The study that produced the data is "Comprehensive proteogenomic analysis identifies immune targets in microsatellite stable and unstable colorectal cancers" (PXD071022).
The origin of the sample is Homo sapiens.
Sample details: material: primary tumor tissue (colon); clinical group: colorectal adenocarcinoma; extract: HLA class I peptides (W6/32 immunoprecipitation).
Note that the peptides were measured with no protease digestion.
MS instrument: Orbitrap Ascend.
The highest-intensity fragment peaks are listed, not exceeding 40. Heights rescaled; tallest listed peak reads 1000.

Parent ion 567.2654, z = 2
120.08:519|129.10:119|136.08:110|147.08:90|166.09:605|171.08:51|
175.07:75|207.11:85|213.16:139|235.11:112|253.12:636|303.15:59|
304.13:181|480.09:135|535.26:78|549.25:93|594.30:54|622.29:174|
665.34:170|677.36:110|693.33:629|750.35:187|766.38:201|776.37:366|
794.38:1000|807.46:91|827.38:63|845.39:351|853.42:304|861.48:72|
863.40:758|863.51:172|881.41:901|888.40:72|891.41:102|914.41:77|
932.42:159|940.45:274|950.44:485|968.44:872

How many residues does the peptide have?
Number of residues: 10.

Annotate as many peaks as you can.
120.08 imm(F), 136.08 imm(Y), 147.08 SS-28 internal, 166.09 y1, 175.07 SS internal, 235.11 y2-18, 253.12 y2, 303.15 b2-17, 535.26 b4, 594.30 a5, 622.29 b5, 665.34 a6, 693.33 b6, 766.38 a7, 776.37 b7-18, 794.38 b7, 853.42 a8, 863.40 b8-18, 881.41 b8, 940.45 a9, 950.44 b9-18, 968.44 b9

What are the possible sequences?
1. YRQSSATSSF	99%

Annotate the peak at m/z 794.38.
The ion observed at m/z 794.38 is b7. It represents the first 7 residues (YRQSSAT), charge 1+.

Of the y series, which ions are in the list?
y1 and y2.

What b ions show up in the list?
b4, b5, b6, b7, b8 and b9.